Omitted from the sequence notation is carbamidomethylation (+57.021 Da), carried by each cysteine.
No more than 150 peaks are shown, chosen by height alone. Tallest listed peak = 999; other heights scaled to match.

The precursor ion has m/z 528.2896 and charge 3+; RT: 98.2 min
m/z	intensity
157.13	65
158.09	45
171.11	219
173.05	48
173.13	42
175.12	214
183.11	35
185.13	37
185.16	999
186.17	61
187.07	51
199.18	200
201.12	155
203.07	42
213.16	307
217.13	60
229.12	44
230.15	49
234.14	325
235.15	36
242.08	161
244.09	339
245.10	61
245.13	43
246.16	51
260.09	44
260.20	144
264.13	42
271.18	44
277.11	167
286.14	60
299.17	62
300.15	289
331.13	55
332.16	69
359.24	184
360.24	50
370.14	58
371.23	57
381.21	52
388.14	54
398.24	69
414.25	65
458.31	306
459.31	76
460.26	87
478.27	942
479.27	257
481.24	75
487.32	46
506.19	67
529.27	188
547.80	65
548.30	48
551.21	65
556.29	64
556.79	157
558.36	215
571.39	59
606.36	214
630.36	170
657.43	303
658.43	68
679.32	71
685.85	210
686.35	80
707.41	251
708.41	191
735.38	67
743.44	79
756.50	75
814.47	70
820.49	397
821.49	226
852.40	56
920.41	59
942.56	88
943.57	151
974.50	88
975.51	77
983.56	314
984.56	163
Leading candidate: IVGSDQYLTKPFSK
Probability correct: 99%
Other contenders: none in contention
Modified residues: none | Chemical formula: C73H115N17O22 | Error: +4.2 ppm | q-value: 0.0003 | Organism: Pseudomonas aeruginosa | Neutral mass: 1581.847 Da | Stretches of unproven order: G3-Q6, S13-K14
Fragment assignments:
185.16  a(2)
478.27  y(4)
820.49  y(7)
244.09  int. DQ
234.14  y(2)
983.56  y(8)
213.16  b(2)
479.27  y(4) isotope
707.41  y(6)
606.36  y(5)
685.85  y(12)++
708.41  y(6) isotope
984.56  y(8) isotope
242.08  int. GSD-H2O
460.26  y(4)-H2O
686.35  y(12)++ isotope
332.16  int. PFS
735.38  y(13)++
547.80  y(9)-NH3++
186.17  a(2) isotope
245.10  int. DQ isotope
217.13  int. PF-CO
331.13  int. SDQ
388.14  int. GSDQ
381.21  y(3)
230.15  int. TK
548.30  y(9)-NH3++ isotope
260.09  int. GSD
245.13  int. PF
203.07  int. SD
235.15  y(2) isotope
Looks chimeric with: LIDEHGADCIVLAR, 3+, precursor 527.94. Ions: y(1) 175.12, y(2) 246.16, y(3) 359.24, y(4) 458.31, y(5) 571.39, y(9) 974.50

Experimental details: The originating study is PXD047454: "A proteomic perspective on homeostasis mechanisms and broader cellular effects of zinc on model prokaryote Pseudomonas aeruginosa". The specimen is from Pseudomonas aeruginosa PAO1. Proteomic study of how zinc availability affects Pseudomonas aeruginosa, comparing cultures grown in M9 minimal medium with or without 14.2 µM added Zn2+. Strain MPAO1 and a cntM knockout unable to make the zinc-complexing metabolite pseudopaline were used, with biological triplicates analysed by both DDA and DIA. The sample was digested using trypsin. Acquired on Q Exactive.